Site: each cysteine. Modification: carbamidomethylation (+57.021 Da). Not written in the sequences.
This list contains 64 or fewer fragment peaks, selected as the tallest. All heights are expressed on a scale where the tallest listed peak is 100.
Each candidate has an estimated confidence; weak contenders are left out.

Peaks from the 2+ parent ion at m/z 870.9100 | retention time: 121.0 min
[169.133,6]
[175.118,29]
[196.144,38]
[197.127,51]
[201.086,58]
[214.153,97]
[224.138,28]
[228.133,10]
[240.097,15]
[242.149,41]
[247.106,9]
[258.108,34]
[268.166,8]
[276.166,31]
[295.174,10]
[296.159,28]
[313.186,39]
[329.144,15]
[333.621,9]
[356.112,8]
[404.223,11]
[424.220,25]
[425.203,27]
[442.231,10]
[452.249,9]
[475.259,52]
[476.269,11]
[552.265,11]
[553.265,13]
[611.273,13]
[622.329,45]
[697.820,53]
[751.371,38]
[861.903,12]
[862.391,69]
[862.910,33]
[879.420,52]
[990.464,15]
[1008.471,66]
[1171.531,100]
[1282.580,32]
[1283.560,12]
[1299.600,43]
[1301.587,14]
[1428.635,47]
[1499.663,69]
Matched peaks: 175.118 y1, 276.166 y2, 404.223 y3, 475.259 y4, 622.329 y5, 751.371 y6, 1008.471 y8, 1171.531 y9, 1299.600 y10, 1428.635 y11, 1499.663 y12, 242.149 b2, 313.186 b3, 442.231 b4, 862.391 b7, 224.138 b2-18, 295.174 b3-18, 296.159 b3-17, 424.220 b4-18, 425.203 b4-17, 553.265 b5-17, 214.153 a2, 861.903 prec-18^2, 201.086 internal AE, 240.097 internal EQ-18, 258.108 internal EQ, 329.144 internal AEQ
Matches:
1) QLAEQYEQEFAQTR (0.99)
Modified residues: none | Formula: C75H113N21O27 | Calculated monoisotopic mass: 1739.8115 Da | Precursor error: -3.5 ppm | Share of listed intensity explained: 73% | Cleavages seen: 12 of 13 | Stretches of unproven order: Q1-L2

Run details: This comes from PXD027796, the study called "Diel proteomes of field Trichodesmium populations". The sample: organism: Trichodesmium; material: colonies of mixed morphology; setting: open ocean surface, subtropical Atlantic; extract: SDS protein extract, tryptic digest. Digestion was done with trypsin. Spectra from Q Exactive HF.